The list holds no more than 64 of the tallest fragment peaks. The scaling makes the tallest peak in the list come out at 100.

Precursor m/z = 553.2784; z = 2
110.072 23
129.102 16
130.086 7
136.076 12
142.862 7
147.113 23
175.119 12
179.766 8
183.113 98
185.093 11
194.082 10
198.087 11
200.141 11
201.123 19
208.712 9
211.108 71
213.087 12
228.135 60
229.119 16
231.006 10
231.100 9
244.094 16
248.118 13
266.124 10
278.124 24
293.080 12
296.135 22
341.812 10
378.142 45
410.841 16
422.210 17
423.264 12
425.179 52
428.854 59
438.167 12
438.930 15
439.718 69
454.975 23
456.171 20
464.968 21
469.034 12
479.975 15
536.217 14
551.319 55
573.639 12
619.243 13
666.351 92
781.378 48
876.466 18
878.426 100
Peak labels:
147.113,y1 +K
423.264,y3 +YL
551.319,y4 +Q
666.351,y5 +N[+0.9840]
781.378,y6 +D
878.426,y7 +P
439.718,y7++
228.135,b2 +LN
129.102,y1-H2O
130.086,y1-NH3
211.108,b2-NH3
422.210,b4-H2O
200.141,a2
185.093,internal-PD-CO
213.087,internal-PD
244.094,internal-N[+0.9840]Q
456.171,internal-PDN[+0.9840]Q
619.243,internal-PDN[+0.9840]QY
136.076,Y immonium
Interpretation: LNPDN[+0.9840]QYLK
Estimated confidence: 0.85
Close rivals: LNPDNQ[+0.9840]YLK (confidence 0.15)
Mods: deamidation on N5
Molecular formula: C49H76N12O17
Calculated monoisotopic mass: 1104.5451 Da
Mass error: -2.6 ppm
Matched intensity: 51%
Protein: Interferon-induced protein with tetratricopeptide repeats 2 (IFIT2, P09913)
Residues: 204-212
Order taken from the database: L1-N2, Y7-L8

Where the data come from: Species: Homo sapiens. Digestion: trypsin. Which fragmentation method? HCD.